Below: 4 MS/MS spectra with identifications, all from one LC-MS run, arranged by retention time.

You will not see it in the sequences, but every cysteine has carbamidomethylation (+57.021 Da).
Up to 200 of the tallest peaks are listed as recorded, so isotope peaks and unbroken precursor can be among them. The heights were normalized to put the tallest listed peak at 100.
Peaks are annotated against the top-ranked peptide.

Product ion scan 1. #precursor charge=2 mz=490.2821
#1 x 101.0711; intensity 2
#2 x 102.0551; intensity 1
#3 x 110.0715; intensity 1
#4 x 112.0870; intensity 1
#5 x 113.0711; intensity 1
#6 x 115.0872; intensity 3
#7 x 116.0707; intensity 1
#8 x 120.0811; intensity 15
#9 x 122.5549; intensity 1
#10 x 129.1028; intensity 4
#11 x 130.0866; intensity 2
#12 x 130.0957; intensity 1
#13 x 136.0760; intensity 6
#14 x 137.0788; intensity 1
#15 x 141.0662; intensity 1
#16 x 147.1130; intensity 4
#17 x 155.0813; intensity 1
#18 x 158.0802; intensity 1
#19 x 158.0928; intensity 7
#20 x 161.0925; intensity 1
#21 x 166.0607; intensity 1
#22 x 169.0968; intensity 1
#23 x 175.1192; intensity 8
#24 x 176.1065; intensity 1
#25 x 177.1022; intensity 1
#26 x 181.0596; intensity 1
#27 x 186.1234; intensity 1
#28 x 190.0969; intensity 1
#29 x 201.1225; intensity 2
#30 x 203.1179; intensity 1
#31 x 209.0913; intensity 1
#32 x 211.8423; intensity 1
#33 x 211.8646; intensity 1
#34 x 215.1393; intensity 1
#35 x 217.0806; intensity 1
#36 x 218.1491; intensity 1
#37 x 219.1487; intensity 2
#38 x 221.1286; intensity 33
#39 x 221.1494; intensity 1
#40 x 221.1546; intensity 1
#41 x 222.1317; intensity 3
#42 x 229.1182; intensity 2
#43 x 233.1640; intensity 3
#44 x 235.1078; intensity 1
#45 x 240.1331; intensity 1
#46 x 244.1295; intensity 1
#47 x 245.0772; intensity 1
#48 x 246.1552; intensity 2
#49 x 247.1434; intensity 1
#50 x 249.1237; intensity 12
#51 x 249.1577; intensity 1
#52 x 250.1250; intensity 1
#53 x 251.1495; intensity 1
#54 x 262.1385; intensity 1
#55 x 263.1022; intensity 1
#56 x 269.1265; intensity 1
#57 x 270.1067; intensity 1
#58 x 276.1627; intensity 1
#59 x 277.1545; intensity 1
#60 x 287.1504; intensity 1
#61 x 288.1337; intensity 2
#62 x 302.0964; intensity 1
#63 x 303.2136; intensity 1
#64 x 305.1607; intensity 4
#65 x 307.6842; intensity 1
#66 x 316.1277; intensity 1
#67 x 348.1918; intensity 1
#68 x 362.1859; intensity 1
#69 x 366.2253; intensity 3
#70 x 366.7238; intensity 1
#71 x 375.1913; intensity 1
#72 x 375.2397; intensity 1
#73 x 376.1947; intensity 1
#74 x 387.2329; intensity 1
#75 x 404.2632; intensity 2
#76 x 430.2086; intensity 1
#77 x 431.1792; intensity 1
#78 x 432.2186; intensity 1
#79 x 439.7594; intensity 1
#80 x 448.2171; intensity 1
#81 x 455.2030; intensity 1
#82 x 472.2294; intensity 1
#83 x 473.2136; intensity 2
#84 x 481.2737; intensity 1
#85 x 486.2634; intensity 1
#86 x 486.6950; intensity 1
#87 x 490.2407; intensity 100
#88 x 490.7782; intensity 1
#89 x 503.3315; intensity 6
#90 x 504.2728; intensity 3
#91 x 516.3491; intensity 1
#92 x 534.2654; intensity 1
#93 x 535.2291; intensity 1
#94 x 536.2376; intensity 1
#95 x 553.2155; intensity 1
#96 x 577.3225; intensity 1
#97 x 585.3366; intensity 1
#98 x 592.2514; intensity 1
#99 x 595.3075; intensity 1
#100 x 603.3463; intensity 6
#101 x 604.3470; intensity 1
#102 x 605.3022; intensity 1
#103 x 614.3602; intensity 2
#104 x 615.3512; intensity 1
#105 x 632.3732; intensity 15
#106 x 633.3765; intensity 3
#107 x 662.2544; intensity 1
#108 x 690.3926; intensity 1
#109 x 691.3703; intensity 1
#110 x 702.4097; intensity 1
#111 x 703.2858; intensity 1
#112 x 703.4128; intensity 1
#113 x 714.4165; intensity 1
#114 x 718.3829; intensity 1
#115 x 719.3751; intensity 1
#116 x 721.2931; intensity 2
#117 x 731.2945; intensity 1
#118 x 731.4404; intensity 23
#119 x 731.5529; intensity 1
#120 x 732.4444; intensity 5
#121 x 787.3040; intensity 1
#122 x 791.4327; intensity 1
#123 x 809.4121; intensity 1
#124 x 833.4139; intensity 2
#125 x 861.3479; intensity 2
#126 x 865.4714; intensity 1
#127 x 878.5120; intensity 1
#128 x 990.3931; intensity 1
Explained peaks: y1 147.1130; y2 303.2136; y3 404.2632; y4 503.3315; y5 632.3732; y6 731.4404; y6 2+ 366.2253; y7 878.5120; y7 2+ 439.7594; b2 249.1237; b3 348.1918; y1-H2O 129.1028; y1-NH3 130.0866; y3-NH3 387.2329; y5-H2O 614.3602; y5-NH3 615.3512; y5-H2O 2+ 307.6842; y6-NH3 714.4165; a2 221.1286; precursor-H2O 2+ 481.2737; internal VT 201.1225; internal FV-CO 219.1487; internal VE 229.1182; internal FV 247.1434; imm. E 102.0551; imm. R-NH3 112.0870; imm. F 120.0811; a2 isotope 222.1317; b2 isotope 250.1250; y6 2+ isotope 366.7238; y5 isotope 633.3765; y6 isotope 732.4444
Sequence: TFVEVTRK, firm
PTMs: none | Intensity explained: 43% | From protein: Uncharacterized protein (CD630_16940, Q186Q1) | Residues whose order the peaks leave open: none

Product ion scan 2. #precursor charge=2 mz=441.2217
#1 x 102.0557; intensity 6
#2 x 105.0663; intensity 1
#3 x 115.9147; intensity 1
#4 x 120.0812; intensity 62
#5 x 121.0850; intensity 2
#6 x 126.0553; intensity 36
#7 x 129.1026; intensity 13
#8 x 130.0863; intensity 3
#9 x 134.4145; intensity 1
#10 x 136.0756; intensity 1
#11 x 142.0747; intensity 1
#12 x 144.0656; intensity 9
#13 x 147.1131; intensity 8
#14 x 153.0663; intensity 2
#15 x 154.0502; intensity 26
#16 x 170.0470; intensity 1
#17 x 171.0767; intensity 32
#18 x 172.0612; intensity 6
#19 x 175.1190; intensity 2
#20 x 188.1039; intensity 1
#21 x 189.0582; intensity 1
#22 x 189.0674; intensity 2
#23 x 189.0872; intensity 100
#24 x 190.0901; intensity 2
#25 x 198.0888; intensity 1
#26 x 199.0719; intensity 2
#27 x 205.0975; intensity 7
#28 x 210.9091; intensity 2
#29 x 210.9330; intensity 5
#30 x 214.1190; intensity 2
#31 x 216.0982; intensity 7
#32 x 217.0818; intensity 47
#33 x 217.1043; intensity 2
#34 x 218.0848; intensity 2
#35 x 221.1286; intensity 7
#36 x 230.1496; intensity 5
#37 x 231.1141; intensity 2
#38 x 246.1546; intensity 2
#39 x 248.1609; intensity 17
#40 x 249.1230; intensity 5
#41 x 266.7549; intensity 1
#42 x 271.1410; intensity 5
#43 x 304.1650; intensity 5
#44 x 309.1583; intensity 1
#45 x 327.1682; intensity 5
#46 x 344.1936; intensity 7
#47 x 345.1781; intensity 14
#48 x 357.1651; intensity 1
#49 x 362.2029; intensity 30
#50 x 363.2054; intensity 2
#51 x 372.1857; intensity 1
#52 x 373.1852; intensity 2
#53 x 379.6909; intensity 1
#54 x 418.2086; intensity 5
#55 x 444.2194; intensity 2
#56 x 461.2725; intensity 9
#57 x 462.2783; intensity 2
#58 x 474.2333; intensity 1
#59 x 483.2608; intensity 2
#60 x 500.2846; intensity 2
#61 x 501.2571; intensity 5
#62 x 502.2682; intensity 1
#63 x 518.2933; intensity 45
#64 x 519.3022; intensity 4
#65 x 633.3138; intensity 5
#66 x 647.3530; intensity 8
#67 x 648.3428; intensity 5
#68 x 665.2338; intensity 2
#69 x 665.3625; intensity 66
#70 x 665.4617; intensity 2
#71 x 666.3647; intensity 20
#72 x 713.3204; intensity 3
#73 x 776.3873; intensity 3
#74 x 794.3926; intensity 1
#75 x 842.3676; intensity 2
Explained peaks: y1 147.1131; y2 248.1609; y3 362.2029; y4 461.2725; y5 518.2933; y6 665.3625; b2 217.0818; y1-H2O 129.1026; y1-NH3 130.0863; y2-H2O 230.1496; y3-H2O 344.1936; y3-NH3 345.1781; y5-H2O 500.2846; y6-H2O 647.3530; y7-H2O 776.3873; b2-H2O 199.0719; a2 189.0872; internal NT-CO 188.1039; internal NT-H2O 198.0888; internal FG 205.0975; internal VN 214.1190; internal NT 216.0982; internal GVN 271.1410; internal FGV 304.1650; internal GVNT 372.1857; internal FGVN 418.2086; imm. E 102.0557; imm. F 120.0812; imm. F isotope 121.0850; a2 isotope 190.0901; b2 isotope 218.0848; y3 isotope 363.2054; y4 isotope 462.2783; y6 isotope 666.3647
Sequence: SEFGVNTK, firm
PTMs: none | Intensity explained: 72% | From protein: 1-(5-phosphoribosyl)-5-[(5-phosphoribosylamino)methylideneamino] imidazole-4-carboxamide isomerase (hisA, Q18C71) | Residues whose order the peaks leave open: S1-E2

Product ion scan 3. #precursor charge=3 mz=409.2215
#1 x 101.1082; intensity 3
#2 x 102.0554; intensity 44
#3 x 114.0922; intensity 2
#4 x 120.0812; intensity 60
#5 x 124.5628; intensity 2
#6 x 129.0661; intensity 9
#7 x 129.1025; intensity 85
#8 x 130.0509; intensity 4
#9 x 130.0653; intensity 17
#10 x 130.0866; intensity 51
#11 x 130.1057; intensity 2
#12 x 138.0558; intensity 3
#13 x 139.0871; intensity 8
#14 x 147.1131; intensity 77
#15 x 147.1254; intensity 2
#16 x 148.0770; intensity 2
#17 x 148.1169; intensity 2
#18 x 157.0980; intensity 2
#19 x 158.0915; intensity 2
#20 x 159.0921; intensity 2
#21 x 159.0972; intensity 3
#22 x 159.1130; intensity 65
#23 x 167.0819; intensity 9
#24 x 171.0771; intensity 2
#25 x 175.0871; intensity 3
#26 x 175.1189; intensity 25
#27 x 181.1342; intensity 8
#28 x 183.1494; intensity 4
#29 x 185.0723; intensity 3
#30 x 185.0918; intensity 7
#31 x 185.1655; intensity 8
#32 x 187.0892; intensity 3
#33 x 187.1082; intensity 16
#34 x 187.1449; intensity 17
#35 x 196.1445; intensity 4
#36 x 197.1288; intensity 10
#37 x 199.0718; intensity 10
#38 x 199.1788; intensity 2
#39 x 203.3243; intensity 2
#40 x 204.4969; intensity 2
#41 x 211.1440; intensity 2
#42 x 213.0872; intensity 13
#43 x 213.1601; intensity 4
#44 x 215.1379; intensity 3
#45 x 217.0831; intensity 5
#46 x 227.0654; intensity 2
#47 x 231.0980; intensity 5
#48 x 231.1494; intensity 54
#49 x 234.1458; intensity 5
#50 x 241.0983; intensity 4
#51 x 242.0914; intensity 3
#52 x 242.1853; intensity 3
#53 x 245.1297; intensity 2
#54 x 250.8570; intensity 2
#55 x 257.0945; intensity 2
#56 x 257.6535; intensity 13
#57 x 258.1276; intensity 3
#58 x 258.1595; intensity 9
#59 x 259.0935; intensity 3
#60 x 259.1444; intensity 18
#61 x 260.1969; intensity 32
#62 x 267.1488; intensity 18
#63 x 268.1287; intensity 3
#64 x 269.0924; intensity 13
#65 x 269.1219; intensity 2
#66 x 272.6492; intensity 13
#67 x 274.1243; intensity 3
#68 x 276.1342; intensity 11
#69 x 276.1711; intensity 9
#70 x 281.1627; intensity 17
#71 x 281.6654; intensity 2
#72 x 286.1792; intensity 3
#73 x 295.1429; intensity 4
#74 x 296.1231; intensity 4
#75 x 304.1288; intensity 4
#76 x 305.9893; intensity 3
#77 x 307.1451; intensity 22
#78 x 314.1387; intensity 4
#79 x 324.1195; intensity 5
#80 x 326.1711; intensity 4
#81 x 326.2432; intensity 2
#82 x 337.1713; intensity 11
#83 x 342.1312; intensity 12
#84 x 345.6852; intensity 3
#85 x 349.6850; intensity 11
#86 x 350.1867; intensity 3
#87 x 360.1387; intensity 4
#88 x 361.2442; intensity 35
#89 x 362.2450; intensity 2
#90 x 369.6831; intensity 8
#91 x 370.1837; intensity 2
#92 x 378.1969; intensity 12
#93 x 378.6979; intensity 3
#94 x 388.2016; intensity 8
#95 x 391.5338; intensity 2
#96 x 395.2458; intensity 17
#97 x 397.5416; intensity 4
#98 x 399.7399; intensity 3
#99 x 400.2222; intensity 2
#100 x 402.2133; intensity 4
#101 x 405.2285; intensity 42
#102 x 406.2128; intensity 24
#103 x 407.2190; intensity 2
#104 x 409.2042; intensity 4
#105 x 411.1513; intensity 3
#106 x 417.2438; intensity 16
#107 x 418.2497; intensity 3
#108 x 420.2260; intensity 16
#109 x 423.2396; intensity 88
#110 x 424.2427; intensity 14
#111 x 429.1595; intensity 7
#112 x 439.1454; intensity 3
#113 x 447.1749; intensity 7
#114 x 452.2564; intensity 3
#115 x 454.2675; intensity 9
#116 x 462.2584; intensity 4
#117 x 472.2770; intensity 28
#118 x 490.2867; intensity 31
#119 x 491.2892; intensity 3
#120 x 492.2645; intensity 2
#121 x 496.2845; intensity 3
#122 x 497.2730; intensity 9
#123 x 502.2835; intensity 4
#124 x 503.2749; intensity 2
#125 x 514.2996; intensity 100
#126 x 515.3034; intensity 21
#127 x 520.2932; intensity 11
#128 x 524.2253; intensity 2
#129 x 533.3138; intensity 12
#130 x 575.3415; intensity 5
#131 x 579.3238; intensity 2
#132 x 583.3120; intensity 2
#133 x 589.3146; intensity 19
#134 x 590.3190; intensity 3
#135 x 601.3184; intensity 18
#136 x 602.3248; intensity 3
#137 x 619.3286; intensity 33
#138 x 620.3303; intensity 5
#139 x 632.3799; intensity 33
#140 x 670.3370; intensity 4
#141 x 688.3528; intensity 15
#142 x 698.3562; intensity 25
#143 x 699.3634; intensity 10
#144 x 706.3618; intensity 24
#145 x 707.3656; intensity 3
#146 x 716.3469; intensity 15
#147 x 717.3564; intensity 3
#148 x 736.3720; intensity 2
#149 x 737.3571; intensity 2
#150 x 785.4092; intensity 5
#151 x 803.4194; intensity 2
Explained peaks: y1 147.1131; y2 260.1969; y3 361.2442; y4 490.2867; y5 619.3286; y6 706.3618; y7 803.4194; y7 2+ 402.2133; b2 276.1711; b3 423.2396; b4 520.2932; b6 736.3720; y1-H2O 129.1025; y1-NH3 130.0866; y2-H2O 242.1853; y4-H2O 472.2770; y5-H2O 601.3184; y6-H2O 688.3528; y7-H2O 785.4092; b2-H2O 258.1595; b2-NH3 259.1444; b3-H2O 405.2285; b3-NH3 406.2128; b4-H2O 502.2835; b5-H2O 589.3146; a1 101.1082; a3 395.2458; internal PS-CO 157.0980; internal PS-H2O 167.0819; internal PS 185.0918; internal TL-CO 187.1449; internal TL-H2O 197.1288; internal SE-H2O 199.0718; internal ET-H2O 213.0872; internal TL 215.1379; internal SE 217.0831; internal ET 231.0980; internal FP 245.1297; internal EE 259.0935; internal FF-CO 267.1488; internal FF 295.1429; internal EET-H2O 342.1312; internal EET 360.1387; internal SEET 447.1749; imm. E 102.0554; imm. F 120.0812; y1 isotope 148.1169; y3 isotope 362.2450; b3-NH3 isotope 407.2190; b3 isotope 424.2427; y4 isotope 491.2892; b5-H2O isotope 590.3190; y5-H2O isotope 602.3248; y5 isotope 620.3303; y6 isotope 707.3656
Sequence: KFFPSEETLK, firm
PTMs: none | Intensity explained: 54% | From protein: Anaerobic nitric oxide reductase flavorubredoxin (FlRd) (FlavoRb) (norV, Q18B19) | Residues whose order the peaks leave open: K1-F2

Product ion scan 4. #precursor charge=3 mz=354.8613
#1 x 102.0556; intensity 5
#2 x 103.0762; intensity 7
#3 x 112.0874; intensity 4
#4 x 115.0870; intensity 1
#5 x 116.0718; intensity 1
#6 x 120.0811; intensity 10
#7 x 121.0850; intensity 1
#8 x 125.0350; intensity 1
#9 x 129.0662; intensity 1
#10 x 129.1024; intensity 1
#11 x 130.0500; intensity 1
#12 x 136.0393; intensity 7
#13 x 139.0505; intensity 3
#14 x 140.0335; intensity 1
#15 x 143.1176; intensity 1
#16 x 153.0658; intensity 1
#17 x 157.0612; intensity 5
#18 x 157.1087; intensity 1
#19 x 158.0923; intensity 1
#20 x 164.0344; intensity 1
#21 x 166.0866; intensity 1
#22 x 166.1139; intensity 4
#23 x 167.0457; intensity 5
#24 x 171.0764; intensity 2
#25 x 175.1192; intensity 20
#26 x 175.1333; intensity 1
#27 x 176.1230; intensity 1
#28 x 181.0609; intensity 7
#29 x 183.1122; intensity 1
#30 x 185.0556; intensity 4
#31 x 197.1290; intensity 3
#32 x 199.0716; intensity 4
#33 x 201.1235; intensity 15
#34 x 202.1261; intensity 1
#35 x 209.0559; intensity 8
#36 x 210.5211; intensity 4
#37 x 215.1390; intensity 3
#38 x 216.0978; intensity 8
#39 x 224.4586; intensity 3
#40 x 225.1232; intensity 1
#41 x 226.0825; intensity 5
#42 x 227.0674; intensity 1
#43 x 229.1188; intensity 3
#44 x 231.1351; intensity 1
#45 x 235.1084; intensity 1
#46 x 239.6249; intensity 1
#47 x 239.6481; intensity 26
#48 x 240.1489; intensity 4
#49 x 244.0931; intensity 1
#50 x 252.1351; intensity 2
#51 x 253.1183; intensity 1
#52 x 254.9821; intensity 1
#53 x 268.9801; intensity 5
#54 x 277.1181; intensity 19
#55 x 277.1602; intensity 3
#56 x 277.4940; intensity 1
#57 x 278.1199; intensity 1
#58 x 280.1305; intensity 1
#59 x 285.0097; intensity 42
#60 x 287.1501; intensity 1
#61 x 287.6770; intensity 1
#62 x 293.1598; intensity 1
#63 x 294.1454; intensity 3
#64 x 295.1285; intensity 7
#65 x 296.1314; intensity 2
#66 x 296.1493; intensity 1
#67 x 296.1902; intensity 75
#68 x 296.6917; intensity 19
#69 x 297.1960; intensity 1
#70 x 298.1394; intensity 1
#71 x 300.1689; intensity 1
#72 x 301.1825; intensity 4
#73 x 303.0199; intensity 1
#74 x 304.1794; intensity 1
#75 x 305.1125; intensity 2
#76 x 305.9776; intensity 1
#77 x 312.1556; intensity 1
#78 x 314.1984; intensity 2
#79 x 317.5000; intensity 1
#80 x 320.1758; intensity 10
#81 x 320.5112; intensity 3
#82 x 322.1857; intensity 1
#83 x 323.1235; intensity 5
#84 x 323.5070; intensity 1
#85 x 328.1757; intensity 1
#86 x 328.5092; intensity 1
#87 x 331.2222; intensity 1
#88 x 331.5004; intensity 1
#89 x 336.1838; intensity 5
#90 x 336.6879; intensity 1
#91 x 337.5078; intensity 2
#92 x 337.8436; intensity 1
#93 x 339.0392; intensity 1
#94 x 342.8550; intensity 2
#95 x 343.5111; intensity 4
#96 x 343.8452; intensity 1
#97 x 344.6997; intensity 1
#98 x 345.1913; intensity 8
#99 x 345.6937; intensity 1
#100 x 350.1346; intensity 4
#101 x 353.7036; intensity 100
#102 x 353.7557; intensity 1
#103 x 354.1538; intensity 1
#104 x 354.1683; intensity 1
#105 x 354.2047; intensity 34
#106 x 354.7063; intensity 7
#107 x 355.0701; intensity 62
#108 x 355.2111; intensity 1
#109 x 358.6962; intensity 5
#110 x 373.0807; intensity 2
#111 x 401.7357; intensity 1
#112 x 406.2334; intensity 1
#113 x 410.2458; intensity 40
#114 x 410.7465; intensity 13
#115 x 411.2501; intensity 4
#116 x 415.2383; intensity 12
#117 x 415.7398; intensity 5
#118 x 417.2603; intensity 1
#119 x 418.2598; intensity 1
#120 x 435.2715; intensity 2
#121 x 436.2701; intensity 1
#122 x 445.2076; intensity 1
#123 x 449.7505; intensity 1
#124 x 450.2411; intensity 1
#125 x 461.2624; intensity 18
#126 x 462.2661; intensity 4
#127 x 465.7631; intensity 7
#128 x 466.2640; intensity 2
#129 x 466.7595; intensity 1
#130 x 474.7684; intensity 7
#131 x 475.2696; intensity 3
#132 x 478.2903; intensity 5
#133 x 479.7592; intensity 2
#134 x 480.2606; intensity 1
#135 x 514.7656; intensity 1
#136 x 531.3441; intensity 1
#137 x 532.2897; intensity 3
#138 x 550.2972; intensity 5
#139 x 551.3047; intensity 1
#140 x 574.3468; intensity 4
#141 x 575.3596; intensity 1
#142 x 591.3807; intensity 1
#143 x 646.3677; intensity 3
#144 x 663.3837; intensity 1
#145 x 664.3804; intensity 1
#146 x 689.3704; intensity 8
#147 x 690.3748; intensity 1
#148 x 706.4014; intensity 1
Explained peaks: y1 175.1192; y2 331.2222; y2 2+ 166.1139; y3 478.2903; y3 2+ 239.6481; y4 2+ 296.1902; y5 706.4014; y6 2+ 410.2458; y7 2+ 474.7684; b2 244.0931; y1-H2O 157.1087; y1-NH3 158.0923; y3-NH3 461.2624; y3-NH3 2+ 231.1351; y4-NH3 574.3468; y4-NH3 2+ 287.6770; y5-NH3 689.3704; y5-H2O 2+ 344.6997; y5-NH3 2+ 345.1913; y6-NH3 2+ 401.7357; y7-H2O 2+ 465.7631; b2-H2O 226.0825; b2-NH3 227.0674; a2 216.0978; internal ID-CO 201.1235; internal ID 229.1188; internal FR 304.1794; internal IFR 417.2603; internal DIFR 532.2897; imm. E 102.0556; imm. R-NH3 112.0874; imm. F 120.0811; imm. F isotope 121.0850; y1 isotope 176.1230; internal ID-CO isotope 202.1261; y3 2+ isotope 240.1489; y4 2+ isotope 296.6917; y4 2+ 2nd isotope 297.1960; y5-NH3 2+ isotope 345.6937; y6 2+ isotope 410.7465; y6 2+ 2nd isotope 411.2501; y3-NH3 isotope 462.2661; y7-H2O 2+ isotope 466.2640; y7 2+ isotope 475.2696; y5-NH3 isotope 690.3748
Sequence: NEIDIFRR, firm
PTMs: none | Intensity explained: 41% | From protein: Radical SAM superfamily lipoprotein (CD630_22270, Q186B3) | Residues whose order the peaks leave open: none

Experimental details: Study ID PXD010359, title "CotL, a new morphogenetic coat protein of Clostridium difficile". The sample derives from Clostridioides difficile 630. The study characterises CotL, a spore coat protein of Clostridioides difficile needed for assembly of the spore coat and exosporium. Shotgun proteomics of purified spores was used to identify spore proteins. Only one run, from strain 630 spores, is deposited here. Experimental condition: strain: 630; material: spores; extract: total spore proteins, urea 8 M. The enzyme used for digestion was trypsin. MS/MS on Q Exactive HF, fragmentation by HCD.